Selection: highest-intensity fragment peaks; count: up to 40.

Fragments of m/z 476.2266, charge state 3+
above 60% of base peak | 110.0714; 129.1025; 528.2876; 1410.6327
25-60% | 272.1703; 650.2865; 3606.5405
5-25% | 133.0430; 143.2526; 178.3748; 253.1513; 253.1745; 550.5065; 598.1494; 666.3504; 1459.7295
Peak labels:
  272.1703 y2
  528.2876 y4
  110.0714 imm. H
  133.0430 imm. C(cam)
Peptide: KDNC(cam)PFHQQPR (low, 60%)
Measured neutral mass: 1425.658 Da

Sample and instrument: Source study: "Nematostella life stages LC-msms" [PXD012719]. Species: Nematostella vectensis. The digest was prepared with trypsin. Recorded on Q Exactive. Where isotope peaks gave a fragment's charge, it was converted to its singly charged m/z.